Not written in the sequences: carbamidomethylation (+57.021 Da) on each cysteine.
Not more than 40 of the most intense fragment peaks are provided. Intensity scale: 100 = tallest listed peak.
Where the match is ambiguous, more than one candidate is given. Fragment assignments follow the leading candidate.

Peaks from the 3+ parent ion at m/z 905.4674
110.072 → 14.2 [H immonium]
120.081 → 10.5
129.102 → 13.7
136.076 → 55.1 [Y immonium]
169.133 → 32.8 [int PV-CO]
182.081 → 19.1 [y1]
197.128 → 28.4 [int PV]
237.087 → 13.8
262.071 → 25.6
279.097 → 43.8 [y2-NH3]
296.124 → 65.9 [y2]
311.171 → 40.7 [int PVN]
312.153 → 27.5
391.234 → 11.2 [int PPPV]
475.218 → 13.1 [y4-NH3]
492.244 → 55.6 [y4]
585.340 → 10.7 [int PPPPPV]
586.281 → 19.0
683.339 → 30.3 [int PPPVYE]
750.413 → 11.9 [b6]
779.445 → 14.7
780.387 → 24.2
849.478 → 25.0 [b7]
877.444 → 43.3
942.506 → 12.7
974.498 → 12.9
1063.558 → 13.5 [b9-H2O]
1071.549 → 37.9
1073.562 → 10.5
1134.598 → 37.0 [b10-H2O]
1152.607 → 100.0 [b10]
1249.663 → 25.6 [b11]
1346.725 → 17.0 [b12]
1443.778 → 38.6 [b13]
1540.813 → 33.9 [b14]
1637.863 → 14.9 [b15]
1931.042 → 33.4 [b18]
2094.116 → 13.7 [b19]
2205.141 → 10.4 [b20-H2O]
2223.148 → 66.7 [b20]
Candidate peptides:
1. KEELHLVMTAPPPPPPPVYEPVNY - 0.99
Molecular formula: C128H192N28O35S; Calculated monoisotopic mass: 2713.3826 Da; Share of listed intensity explained: 76%; Bonds covered: 13 of 23; Source protein: Ezrin (Ezr, P26040); Position in protein: 460-483; Protein's organism: Mus musculus; Precursor neutral mass: 2713.380 Da

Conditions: The sample was prepared from Mus musculus. The spectra come from peptides that were not subjected to protease digestion. Which instrument? Q Exactive.